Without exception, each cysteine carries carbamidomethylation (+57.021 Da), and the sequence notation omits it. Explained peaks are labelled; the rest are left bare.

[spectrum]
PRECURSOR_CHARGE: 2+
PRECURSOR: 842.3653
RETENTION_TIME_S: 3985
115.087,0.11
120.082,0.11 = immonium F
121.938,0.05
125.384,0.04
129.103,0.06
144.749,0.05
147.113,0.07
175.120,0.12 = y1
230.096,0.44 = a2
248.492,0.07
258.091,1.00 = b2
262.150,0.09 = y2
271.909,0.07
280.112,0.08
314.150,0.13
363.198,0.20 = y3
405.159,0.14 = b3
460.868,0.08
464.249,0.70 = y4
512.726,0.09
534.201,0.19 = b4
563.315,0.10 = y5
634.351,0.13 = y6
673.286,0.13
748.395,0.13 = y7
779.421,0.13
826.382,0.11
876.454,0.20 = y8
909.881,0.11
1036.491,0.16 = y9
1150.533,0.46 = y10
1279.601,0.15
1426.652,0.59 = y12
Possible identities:
* PCFENCQNAVTTSR	99%
PTMs: only the fixed ones
Calculated monoisotopic mass: 1682.7141 Da
Matched intensity: 76%
Backbone bonds with an ion: 12 of 13
Organism: Homo sapiens

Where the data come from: Taxonomy: Homo sapiens. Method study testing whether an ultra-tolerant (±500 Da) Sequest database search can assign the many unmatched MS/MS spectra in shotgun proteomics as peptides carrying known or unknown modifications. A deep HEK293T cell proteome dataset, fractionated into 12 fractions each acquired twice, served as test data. The sample: strain: HEK293T; material: cells; method: Q Exactive, data-dependent MS/MS. The digestion used trypsin. For these spectra the fragmentation method was HCD.